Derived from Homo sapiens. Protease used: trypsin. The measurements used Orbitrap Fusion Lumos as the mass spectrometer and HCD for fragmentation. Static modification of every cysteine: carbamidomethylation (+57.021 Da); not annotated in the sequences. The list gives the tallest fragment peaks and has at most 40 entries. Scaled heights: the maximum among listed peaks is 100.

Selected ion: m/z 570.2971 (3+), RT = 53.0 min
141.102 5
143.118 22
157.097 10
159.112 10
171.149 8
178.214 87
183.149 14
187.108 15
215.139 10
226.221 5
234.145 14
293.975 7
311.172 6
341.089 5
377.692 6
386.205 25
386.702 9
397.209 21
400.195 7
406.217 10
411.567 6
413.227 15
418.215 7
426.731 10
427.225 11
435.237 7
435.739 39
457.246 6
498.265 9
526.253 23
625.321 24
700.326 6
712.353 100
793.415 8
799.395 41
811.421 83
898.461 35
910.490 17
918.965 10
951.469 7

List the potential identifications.
SPGTK[GG]DVVVSVEYSK - confident, 99%

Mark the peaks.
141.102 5 none
143.118 22 none
157.097 10 a2
159.112 10 int VS-CO
171.149 8 none
178.214 87 none
183.149 14 none
187.108 15 int VS
215.139 10 none
226.221 5 none
234.145 14 y2
293.975 7 none
311.172 6 none
341.089 5 none
377.692 6 none
386.205 25 none
386.702 9 none
397.209 21 y3
400.195 7 none
406.217 10 y7(2+)
411.567 6 none
413.227 15 none
418.215 7 none
426.731 10 none
427.225 11 none
435.237 7 none
435.739 39 none
457.246 6 none
498.265 9 int PGTK[GG]
526.253 23 y4
625.321 24 y5
700.326 6 b6
712.353 100 y6
793.415 8 y7-H2O
799.395 41 b7
811.421 83 y7
898.461 35 b8
910.490 17 y8
918.965 10 none
951.469 7 none

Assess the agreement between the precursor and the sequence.
A theoretical m/z of 570.2966 puts the error at +0.9 ppm.

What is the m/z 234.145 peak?
m/z 234.145 = y2; the last 2 residues (SK), charge 1+.